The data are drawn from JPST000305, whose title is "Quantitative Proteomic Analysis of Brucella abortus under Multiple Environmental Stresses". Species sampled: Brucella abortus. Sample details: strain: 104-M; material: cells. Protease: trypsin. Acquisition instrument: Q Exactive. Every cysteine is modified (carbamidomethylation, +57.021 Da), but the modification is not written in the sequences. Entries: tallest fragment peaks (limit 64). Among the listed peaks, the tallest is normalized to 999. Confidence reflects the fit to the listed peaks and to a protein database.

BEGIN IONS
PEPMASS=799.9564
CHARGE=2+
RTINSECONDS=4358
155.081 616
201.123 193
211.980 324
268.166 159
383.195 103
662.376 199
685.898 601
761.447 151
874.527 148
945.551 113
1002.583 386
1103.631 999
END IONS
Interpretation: DIPGITGALVTLTAEK (confident)
Explained intensity: 92%; Cleavages seen: 8 of 15; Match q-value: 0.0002; From protein: Iron-sulfur cluster carrier protein (BruAb1_0057, Q57FV9); Location: 68-83; Species: Brucella abortus; Neutral mass: 1597.898 Da; Order not fixed by the main ion series: D1-I2, P3-G4, T11-K16
Peak annotations: 155.081: int. PG | 201.123: a2 | 268.166: int. IPG | 383.195: b4 | 662.376: y6 | 685.898: y14(2+) | 761.447: y7 | 874.527: y8 | 945.551: y9 | 1002.583: y10 | 1103.631: y11